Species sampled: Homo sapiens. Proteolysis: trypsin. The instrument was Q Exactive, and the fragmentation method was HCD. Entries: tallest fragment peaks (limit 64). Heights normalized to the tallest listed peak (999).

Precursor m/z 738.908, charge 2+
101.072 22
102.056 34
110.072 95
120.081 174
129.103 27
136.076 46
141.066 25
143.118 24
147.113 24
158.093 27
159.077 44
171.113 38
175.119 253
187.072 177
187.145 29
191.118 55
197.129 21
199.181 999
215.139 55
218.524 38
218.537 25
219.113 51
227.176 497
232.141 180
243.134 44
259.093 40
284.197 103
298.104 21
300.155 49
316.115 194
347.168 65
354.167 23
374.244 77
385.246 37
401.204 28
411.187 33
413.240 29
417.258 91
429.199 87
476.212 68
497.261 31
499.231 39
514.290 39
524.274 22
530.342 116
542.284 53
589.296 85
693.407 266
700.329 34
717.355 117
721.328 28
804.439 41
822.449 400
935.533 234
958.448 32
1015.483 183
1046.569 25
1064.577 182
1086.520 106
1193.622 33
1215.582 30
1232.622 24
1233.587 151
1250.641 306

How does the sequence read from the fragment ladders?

Precursor (2+) at m/z 738.908: neutral mass 1475.801 Da.

y series read C-terminus first; origin at water plus a proton (19.018):
y1 175.119: +156.101 = R
y ion 417.258: +242.139 = possibly E + L/I, or K + N
y ion 530.342: +113.084 = L/I
y ion 693.407: +163.065 = Y
y ion 822.449: +129.042 = E
y ion 935.533: +113.084 = L/I
y ion 1064.577: +129.044 = E
y ion 1193.622: +129.045 = E
y ion 1250.641: +57.019 = G
Difference between MH+ and the last y ion: 226.17 = possibly L/I + L/I

b ladder (N-terminus first), start = proton (1.007):
b2 227.176: +226.169 = possibly L/I + L/I
b3 284.197: +57.021 = G
b4 413.240: +129.043 = E
b5 542.284: +129.044 = E

Sequence with mass gaps: {226.169}GEELEYL{242.139}R. Any L could be I.

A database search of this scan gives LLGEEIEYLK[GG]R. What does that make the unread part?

The gap of 226.169 is LL, calculated 226.168.
The gap of 242.139 is K[GG], calculated 242.138.
The peptide's calculated mass is 1475.798 Da.

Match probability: 99%
Explained peaks:
imm. E: 102.056
imm. Y: 136.076
internal LG-28: 143.118
y(1)-17: 158.093
internal GE-28: 159.077
internal LG: 171.113
y(1): 175.119
internal GE: 187.072
a(2): 199.181
internal EI-28: 215.139
b(2): 227.176
internal EI: 243.134
internal EE: 259.093
b(3): 284.197
internal GEE-18: 298.104
internal LGE: 300.155
internal GEE: 316.115
a(4): 385.246
b(4): 413.240
y(2): 417.258
internal LGEE: 429.199
a(5): 514.290
b(5)-18: 524.274
y(3): 530.342
b(5): 542.284
y(4): 693.407
y(5)-18: 804.439
y(5): 822.449
y(6): 935.533
y(7)-18: 1046.569
y(7): 1064.577
y(8): 1193.622
y(9)-18: 1232.622
y(9): 1250.641